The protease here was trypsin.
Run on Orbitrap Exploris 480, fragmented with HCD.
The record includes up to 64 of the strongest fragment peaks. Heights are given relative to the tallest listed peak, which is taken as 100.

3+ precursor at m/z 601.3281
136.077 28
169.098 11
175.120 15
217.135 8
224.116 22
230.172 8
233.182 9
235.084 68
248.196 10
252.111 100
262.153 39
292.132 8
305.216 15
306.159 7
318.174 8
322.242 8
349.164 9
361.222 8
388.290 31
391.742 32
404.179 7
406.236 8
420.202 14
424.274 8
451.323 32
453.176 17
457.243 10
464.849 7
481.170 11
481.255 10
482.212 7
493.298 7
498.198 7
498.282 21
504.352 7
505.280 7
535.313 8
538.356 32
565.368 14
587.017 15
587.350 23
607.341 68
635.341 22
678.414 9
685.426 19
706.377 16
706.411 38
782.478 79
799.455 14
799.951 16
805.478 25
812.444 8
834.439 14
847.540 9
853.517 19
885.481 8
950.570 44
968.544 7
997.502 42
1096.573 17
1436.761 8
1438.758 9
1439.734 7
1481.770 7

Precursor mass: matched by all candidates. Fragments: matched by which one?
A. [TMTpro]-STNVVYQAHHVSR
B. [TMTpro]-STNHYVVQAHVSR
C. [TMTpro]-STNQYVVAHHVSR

Candidate A, [TMTpro]-STNVVYQAHHVSR. Matches (b and y ions) = 15 for A, 6 for B and 9 for C.

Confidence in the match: 99%
Peak assignments:
b3 607.34
y8 997.50
y2 262.15
b4 706.41
imm(Y) 136.08
b5 805.48
y5 635.34
y4 498.28
y9 1096.57
y6 706.38
cleaved tag 305.22
y1 175.12
y7 834.44
y4-NH3 481.26
a4 678.41
y3 361.22
y5^2 318.17
b6 968.54
b2 493.30